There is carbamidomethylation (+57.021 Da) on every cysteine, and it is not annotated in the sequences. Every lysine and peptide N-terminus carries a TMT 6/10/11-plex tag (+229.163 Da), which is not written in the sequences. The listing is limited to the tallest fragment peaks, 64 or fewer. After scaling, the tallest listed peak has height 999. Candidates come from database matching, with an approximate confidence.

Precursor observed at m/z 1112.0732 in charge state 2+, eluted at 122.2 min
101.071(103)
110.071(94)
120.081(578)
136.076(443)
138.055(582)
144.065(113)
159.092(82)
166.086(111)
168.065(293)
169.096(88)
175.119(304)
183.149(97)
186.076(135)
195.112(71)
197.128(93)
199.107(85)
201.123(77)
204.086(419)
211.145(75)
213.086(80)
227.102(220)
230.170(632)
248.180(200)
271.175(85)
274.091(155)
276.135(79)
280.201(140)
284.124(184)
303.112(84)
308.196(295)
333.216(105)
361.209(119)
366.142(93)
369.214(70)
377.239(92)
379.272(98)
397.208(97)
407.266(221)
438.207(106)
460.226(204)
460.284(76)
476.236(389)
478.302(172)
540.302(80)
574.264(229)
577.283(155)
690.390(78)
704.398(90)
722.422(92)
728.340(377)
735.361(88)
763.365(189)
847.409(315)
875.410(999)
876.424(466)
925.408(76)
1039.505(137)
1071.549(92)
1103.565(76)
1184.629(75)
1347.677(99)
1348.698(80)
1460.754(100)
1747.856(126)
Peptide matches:
1. MDTWLYLGYEYVTALR (99%)
Formula: C102[13C]4H156N21[15N]O28S
Error: +1.5 ppm
Explained intensity: 28%
Backbone bonds with an ion: 10 of 15
Stretches of unproven order: G8-E10, Y11-V12, T13-L15
Interpreted peaks:
101.071(103) (?)
110.071(94) (?)
120.081(578) (?)
136.076(443) (Y immonium)
138.055(582) (?)
144.065(113) (?)
159.092(82) (W immonium)
166.086(111) (?)
168.065(293) (?)
169.096(88) (?)
175.119(304) (y1)
183.149(97) (?)
186.076(135) (?)
195.112(71) (?)
197.128(93) (?)
199.107(85) (?)
201.123(77) (?)
204.086(419) (?)
211.145(75) (?)
213.086(80) (?)
227.102(220) (?)
230.170(632) (tag ion)
248.180(200) (?)
271.175(85) (y2-NH3)
274.091(155) (?)
276.135(79) (?)
280.201(140) (?)
284.124(184) (?)
303.112(84) (?)
308.196(295) (?)
333.216(105) (a1)
361.209(119) (b1)
366.142(93) (?)
369.214(70) (?)
377.239(92) (?)
379.272(98) (?)
397.208(97) (?)
407.266(221) (?)
438.207(106) (?)
460.226(204) (?)
460.284(76) (y4)
476.236(389) (b2)
478.302(172) (?)
540.302(80) (?)
574.264(229) (?)
577.283(155) (b3)
690.390(78) (?)
704.398(90) (y6-H2O)
722.422(92) (y6)
728.340(377) (?)
735.361(88) (?)
763.365(189) (b4)
847.409(315) (?)
875.410(999) (?)
876.424(466) (?)
925.408(76) (?)
1039.505(137) (b6)
1071.549(92) (y9)
1103.565(76) (prec-NH3++)
1184.629(75) (y10)
1347.677(99) (y11)
1348.698(80) (?)
1460.754(100) (y12)
1747.856(126) (?)

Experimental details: The sample material stems from Canis lupus. Conditions of this sample: material: serum. The digestion used trypsin. MS/MS acquired on Q Exactive.